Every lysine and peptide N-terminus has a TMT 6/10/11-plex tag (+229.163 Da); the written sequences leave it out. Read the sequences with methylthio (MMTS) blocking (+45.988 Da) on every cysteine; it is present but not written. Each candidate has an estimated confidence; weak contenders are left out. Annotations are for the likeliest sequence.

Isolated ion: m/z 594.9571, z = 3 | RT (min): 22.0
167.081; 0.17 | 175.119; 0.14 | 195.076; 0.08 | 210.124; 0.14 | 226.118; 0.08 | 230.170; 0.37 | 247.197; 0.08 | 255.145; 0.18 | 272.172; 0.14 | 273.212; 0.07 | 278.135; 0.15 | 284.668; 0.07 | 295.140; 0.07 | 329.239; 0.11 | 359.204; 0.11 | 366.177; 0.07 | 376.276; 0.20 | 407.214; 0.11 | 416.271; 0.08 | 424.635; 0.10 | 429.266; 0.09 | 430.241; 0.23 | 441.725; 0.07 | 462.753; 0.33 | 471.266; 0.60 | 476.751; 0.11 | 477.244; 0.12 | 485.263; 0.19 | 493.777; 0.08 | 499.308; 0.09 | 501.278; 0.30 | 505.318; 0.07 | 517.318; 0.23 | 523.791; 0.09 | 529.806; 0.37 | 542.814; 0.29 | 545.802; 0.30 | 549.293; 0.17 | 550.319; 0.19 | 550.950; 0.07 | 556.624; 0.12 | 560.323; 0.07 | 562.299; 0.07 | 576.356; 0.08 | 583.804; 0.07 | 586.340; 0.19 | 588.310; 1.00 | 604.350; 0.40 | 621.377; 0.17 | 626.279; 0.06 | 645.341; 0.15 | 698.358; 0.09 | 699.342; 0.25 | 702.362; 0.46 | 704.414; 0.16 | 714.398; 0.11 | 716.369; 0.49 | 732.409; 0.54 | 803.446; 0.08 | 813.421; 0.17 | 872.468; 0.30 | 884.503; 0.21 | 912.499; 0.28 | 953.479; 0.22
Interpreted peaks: y(6) = 588.310, b(5) = 732.409, y(7) = 716.369, b(4) = 604.350, cleaved tag = 230.170, y(5) = 501.278, b(7)-H3PO4 = 872.468, y(7)-NH3 = 699.342, b(3) = 517.318, y(4) = 430.241, y(10)-H3PO4 = 953.479, b(4)-H2O = 586.340, y(2)-NH3 = 255.145, y(8) = 813.421, a(5) = 704.414, y(1) = 175.119, y(2) = 272.172, y(10)-H3PO4^2 = 477.244, b(5)-H2O = 714.398, b(1) = 329.239, y(3) = 359.204, y(8)^2 = 407.214, b(3)-H2O = 499.308, y(7)-H2O = 698.358, int(PQ) = 226.118, a(4) = 576.356, b(6) = 803.446, b(2) = 416.271, precursor-H3PO4^3 = 562.299, y(9)-H3PO4^2 = 441.725
Candidate: VSTSQAS[+79.9663]PQSAASPR [near certain]
Chemical formula: C67[13C]4H121N21[15N]O29P; Theoretical neutral mass: 1781.8512 Da; Mass error: -1.0 ppm; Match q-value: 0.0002; Source protein: RB1-inducible coiled-coil protein 1 (Rb1cc1, Q9ESK9); Position in protein: 640-654; Order not fixed by the main ion series: none

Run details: The sample was taken from Mus musculus. Conditions of this sample: strain: C57BL/6J; material: quadriceps muscle; extract: TiO2 phosphopeptide enrichment (acetyl-lysine flow-through); sex: male; mixed groups: young, aged, aged + Corylin, pooled reference. Enzyme: trypsin. For these measurements the instrument was Orbitrap Fusion Lumos.